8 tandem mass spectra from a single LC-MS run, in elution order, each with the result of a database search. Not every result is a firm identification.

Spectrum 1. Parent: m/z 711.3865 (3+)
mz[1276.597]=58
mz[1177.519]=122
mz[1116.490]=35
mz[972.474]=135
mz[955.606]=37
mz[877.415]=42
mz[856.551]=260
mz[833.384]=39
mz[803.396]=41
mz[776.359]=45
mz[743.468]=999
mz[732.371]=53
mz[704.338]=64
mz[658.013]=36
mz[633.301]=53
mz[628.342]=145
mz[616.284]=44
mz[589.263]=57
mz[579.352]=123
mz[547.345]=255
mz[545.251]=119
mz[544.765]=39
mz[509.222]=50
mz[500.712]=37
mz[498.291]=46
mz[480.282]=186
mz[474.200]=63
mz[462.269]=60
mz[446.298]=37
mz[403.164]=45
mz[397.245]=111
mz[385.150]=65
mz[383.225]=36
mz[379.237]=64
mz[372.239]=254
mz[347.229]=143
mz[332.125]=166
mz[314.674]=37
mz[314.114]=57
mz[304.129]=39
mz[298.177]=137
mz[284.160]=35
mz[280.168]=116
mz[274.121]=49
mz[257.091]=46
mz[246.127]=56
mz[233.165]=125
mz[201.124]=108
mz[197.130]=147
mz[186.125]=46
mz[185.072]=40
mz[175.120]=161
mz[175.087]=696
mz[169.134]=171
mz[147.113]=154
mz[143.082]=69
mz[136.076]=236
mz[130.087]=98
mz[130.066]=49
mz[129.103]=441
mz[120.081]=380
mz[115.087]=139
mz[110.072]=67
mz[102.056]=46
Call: AAW(+15.99)EAGKFGNEVIPVTVTVK
Chance of being right: 70%
Fragment annotation: 102.056 immonium E, 115.087 a2, 120.081 immonium F, 129.103 y1-H2O, 130.087 y1-NH3, 143.082 b2, 147.113 y1, 169.134 int(PV-CO), 186.125 int(GK), 197.130 int(PV), 201.124 int(VT), 274.121 int(AW(+15.99)), 280.168 int(PVT-H2O), 298.177 int(PVT), 304.129 int(W(+15.99)E-CO), 314.114 int(W(+15.99)E-H2O), 332.125 int(W(+15.99)E), 347.229 y3, 372.239 y7++, 385.150 int(AW(+15.99)E-H2O), 397.245 int(PVTV), 403.164 int(AW(+15.99)E), 446.298 y4, 474.200 b4, 498.291 int(PVTVT), 547.345 y5, 589.263 b11++, 743.468 y7, 856.551 y8, 877.415 b8, 1177.519 b11, 1276.597 b12

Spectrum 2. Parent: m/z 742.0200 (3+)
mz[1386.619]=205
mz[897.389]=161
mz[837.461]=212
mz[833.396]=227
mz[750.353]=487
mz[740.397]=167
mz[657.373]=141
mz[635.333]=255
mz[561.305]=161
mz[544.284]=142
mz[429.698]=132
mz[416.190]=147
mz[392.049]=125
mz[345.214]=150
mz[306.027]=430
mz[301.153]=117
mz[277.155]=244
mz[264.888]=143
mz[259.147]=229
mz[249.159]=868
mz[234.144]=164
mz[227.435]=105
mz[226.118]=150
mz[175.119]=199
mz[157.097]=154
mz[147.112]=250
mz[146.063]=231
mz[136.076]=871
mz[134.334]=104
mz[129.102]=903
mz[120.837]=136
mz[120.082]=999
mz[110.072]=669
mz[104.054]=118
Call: IYFGKDIPNMFM(+15.99)DSAGSVSK at M+1
Chance of being right: 75%
Competing matches: IYFGKDIPN(+0.98)MFM(+15.99)DSAGSVSK, probability 5%; IYFGKDIPNM(+15.99)FMDSAGSVSK at M+1, probability 5%
Fragment annotation under the best match: 104.054 immonium M, 120.082 immonium F, 129.102 y1-H2O, 136.076 immonium Y, 147.112 y1, 234.144 y2, 249.159 a2, 259.147 b2-H2O, 277.155 b2, 635.333 y7, 750.353 y8, 833.396 y9-CH4SO, 837.461 b7, 897.389 y9, 1386.619 y13

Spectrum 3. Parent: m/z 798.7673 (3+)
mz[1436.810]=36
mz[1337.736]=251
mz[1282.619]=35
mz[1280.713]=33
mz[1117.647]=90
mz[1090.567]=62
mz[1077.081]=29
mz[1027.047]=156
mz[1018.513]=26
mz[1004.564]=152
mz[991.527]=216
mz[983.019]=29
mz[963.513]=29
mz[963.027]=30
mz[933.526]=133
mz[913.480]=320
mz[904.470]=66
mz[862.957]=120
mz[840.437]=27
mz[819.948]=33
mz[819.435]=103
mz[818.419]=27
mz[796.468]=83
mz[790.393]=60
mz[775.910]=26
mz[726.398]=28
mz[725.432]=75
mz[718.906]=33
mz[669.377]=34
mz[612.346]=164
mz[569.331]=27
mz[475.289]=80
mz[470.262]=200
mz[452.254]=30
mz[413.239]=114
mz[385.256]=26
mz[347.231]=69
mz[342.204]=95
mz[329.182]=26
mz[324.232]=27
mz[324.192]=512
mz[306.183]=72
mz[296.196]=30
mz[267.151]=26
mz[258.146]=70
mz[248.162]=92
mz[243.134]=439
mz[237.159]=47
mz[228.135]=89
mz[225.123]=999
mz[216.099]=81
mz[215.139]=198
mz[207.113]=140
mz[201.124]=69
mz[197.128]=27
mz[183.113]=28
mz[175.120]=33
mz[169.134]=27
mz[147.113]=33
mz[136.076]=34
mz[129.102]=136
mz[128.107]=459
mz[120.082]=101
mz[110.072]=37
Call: (+42.01)-ISVAGVTSSNVGYLAHAIHQVTK
Chance of being right: 85%
Fragment annotation: 110.072 immonium H, 128.107 a1, 129.102 y1-H2O, 136.076 immonium Y, 147.113 y1, 183.113 int(VT-H2O), 201.124 int(VT), 215.139 a2, 225.123 b2-H2O, 228.135 int(QV), 243.134 b2, 248.162 y2, 258.146 int(SVA), 324.192 b3-H2O, 329.182 int(QVT), 342.204 b3, 347.231 y3, 413.239 b4, 452.254 b5-H2O, 470.262 b5, 475.289 y4, 569.331 b6, 612.346 y5, 669.377 y12++, 718.906 y13++, 725.432 y6, 796.468 y7, 819.435 y15++, 862.957 y16++, 904.470 y17-H2O++, 913.480 y17++, 933.526 y8, 963.027 y18++, 983.019 y19-NH3++, 991.527 y19++, 1004.564 y9, 1027.047 y20++, 1117.647 y10, 1280.713 y11, 1337.736 y12, 1436.810 y13

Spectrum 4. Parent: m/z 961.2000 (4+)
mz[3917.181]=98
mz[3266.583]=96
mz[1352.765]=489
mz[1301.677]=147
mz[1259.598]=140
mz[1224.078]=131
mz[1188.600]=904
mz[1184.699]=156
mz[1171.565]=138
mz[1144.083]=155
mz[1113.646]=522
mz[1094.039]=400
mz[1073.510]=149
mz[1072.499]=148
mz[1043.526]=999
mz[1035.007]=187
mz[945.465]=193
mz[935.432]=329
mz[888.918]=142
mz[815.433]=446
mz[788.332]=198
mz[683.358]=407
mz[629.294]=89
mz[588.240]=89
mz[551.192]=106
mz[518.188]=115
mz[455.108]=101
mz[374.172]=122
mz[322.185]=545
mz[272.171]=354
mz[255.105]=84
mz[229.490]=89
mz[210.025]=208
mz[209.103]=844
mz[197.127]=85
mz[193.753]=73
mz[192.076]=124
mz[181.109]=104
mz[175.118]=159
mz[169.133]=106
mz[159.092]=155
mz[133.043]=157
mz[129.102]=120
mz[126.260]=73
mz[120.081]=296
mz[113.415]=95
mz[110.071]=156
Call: AEWC(+57.02)QIFDGTDAC(+57.02)VTPVLTFEEVVHHDHNKER at M+2
Chance of being right: 90%
Fragment annotation: 110.071 immonium H, 120.081 immonium F, 133.043 immonium C(cam), 159.092 immonium W, 175.118 y1, 683.358 y5, 788.332 b6, 888.918 y14++, 935.432 y7, 945.465 y15++, 1035.007 y17-NH3++, 1043.526 y17++, 1072.499 y8, 1073.510 y8 isotope, 1094.039 y18++, 1171.565 y9

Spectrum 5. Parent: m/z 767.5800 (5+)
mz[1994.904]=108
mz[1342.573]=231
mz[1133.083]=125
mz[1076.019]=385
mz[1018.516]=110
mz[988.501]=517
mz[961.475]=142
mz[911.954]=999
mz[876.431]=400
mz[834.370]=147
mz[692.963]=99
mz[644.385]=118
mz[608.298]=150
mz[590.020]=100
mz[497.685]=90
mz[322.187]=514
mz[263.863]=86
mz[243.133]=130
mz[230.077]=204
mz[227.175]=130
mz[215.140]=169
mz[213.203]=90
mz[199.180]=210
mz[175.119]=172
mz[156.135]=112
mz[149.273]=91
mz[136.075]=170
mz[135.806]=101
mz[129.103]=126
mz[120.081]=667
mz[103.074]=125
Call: MGIDSSDKVDFFILLDNVAAEQAHNLPSC(+57.02)PMLKR at M+2
Chance of being right: 90%
Fragment annotation: 120.081 immonium F, 175.119 y1, 199.180 int(IL-CO), 227.175 int(IL), 230.077 int(DN), 608.298 y16+++, 644.385 y5, 834.370 b8, 876.431 y15++, 911.954 y16++, 961.475 y17++, 988.501 y8, 1018.516 y18++, 1076.019 y19++, 1342.573 b12

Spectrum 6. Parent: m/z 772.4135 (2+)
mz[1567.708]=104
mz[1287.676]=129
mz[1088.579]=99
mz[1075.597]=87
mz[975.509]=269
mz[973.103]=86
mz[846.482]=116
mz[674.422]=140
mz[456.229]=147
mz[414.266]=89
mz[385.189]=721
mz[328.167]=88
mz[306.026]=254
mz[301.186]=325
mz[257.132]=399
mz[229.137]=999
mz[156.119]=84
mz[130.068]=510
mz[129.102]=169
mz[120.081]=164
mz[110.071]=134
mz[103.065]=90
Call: (+26.02)-VMAGALEGDIFIGPK
Chance of being right: 65%
Competing matches: (+26.02)-VMAGALEGDLFIGPK, probability 25%
Mass alone cannot separate the I and L versions.
Fragment annotation under the best match: 120.081 immonium F, 129.102 y1-H2O, 229.137 a2, 257.132 b2, 301.186 y3, 328.167 b3, 385.189 b4, 414.266 y4, 456.229 b5, 674.422 y6, 846.482 y8, 975.509 y9, 1088.579 y10, 1287.676 y13

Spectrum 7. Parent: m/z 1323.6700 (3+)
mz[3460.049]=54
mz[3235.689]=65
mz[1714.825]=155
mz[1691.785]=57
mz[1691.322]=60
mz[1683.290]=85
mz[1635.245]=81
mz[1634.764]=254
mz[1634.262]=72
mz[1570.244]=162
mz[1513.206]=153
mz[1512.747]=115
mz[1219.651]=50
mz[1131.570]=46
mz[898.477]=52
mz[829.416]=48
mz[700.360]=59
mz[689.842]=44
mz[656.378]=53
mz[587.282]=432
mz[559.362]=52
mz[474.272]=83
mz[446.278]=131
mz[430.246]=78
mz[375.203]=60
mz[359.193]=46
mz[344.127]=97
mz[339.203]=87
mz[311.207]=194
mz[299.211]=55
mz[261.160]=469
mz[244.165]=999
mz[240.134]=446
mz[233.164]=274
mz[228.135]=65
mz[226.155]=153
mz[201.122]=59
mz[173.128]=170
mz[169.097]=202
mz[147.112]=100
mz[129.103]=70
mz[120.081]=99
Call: IFVGGLNPEATEEKIREYFGEFGEIEAIELPMDPK at M+1
Chance of being right: 85%
Competing matches: IFVGGLN(+0.98)PEATEEKIREYFGEFGEIEAIELPMDPK, probability 5%
A deamidated peptide is hard to tell from a heavier isotope of the unmodified one.
Fragment annotation under the best match: 120.081 immonium F, 129.103 y1-H2O, 147.112 y1, 226.155 y2-H2O, 228.135 int(LN), 233.164 a2, 244.165 y2, 261.160 b2, 344.127 int(PMD), 359.193 y3, 446.278 a5, 474.272 b5, 587.282 y5, 700.360 y6, 829.416 y7, 1512.747 y26-NH3++, 1634.262 y28++, 1634.764 y28++ isotope, 1691.322 b30++

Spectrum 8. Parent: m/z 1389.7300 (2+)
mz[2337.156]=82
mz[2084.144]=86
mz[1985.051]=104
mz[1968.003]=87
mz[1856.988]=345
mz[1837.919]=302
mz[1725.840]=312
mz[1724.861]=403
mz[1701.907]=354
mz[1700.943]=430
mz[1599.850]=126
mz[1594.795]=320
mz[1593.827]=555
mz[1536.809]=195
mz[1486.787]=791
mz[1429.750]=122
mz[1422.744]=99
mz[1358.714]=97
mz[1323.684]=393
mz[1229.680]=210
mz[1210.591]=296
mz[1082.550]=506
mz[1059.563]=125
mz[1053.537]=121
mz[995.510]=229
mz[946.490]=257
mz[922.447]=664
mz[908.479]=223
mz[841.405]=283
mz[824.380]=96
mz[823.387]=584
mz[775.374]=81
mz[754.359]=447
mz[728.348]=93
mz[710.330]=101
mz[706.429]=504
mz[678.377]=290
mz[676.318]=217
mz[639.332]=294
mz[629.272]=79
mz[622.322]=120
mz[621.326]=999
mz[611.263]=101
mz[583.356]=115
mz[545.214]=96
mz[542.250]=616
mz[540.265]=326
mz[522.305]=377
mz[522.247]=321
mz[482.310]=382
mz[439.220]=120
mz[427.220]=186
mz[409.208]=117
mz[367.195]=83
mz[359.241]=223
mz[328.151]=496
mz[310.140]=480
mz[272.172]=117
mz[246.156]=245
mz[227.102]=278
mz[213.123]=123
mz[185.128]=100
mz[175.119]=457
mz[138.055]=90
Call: GMGSTFIVQGVTLGAEGIISEFTPLPR at M+1
Chance of being right: 98%
Fragment annotation: 175.119 y1, 272.172 y2, 482.310 y4, 583.356 y5, 676.318 b7-H2O, 775.374 b8-H2O, 946.490 y8, 1059.563 y9, 1229.680 y11, 1358.714 y12, 1429.750 y13, 1486.787 y14, 1599.850 y15, 1700.943 y16, 1856.988 y18, 1968.003 y19-NH3, 1985.051 y19, 2084.144 y20

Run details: The sample analysed here came from Homo sapiens. The digesting enzyme was trypsin. Instrument | Q Exactive HF.